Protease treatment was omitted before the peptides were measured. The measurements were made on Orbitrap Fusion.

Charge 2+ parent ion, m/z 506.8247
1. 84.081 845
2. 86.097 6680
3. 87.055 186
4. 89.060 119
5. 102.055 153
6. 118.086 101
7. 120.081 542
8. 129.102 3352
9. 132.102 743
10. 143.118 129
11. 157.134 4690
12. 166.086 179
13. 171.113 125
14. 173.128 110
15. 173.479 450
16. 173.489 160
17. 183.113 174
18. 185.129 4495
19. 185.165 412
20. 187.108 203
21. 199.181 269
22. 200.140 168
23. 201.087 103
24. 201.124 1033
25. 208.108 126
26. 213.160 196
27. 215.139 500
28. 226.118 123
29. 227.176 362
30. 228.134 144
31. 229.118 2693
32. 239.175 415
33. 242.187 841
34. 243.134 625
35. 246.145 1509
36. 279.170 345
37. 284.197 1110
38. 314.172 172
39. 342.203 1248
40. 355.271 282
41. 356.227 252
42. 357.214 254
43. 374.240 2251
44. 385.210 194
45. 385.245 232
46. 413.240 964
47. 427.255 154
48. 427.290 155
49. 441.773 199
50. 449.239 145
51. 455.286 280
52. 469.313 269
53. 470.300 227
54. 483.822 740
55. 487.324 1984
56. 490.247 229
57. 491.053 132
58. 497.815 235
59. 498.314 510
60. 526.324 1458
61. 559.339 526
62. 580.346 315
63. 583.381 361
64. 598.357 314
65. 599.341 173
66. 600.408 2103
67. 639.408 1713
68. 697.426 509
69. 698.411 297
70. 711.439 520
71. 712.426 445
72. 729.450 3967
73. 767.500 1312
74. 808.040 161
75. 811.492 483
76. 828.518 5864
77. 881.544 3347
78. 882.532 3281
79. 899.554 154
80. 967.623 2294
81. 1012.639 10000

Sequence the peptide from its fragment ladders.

Precursor neutral mass is 1011.635 Da (m/z 506.8247, charge state 2+).

From the C-terminus, the y series, with water plus one proton (19.018) as its origin:
y1 132.102: +113.084 = L/I
y2 246.145: +114.043 = N
y3 374.240: +128.095 = K
y4 487.324: +113.084 = L/I
y5 600.408: +113.084 = L/I
y6 729.450: +129.042 = E
y7 828.518: +99.068 = V
Difference between MH+ and the last y ion: 184.12 = a mass that would fit A + L/I

b ions in order from the N-terminus, measured from a proton (1.007):
b2 185.129: +184.122 = a mass that would fit A + L/I
b3 284.197: +99.068 = V
b4 413.240: +129.043 = E
b5 526.324: +113.084 = L/I
b6 639.408: +113.084 = L/I
b7 767.500: +128.092 = K
b8 881.544: +114.044 = N
Taking water and the last b ion from MH+ leaves 113.09 = L/I

Reading, N- to C-terminus: [184.122]VELLKNL (unresolved stretches are given as masses). L stands for leucine or isoleucine, which have the same mass.

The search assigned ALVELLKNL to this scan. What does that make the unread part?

184.122 = AL (calculated 184.121)
Calculated mass 1011.633 Da; observed 1011.635 Da.

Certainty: 0.99
What each peak is: 1012.639 prec, 86.097 immonium L/I, 828.518 y7, 157.134 a2, 185.129 b2, 729.450 y6, 881.544 b8, 229.118 y2-NH3, 374.240 y3, 600.408 y5, 487.324 y4, 639.408 b6, 246.145 y2, 526.324 b5, 767.500 b7, 342.203 LVE internal, 284.197 b3, 413.240 b4, 84.081 immonium K-NH3, 242.187 LK internal, 132.102 y1, 243.134 EL internal, 711.439 y6-H2O, 498.314 prec-NH3(2+), 215.139 EL-CO internal, 811.492 y7-NH3, 712.426 y6-NH3, 185.165 LV-CO internal, 227.176 LL internal, 583.381 y5-NH3, 355.271 LLK internal, 455.286 LVEL internal, 199.181 LL-CO internal, 469.313 y4-H2O, 357.214 y3-NH3, 356.227 y6-H2O(2+), 497.815 prec-H2O(2+), 385.245 a4, 470.300 y4-NH3, 213.160 LV internal, 87.055 immonium N, 102.055 immonium E, 228.134 y2-H2O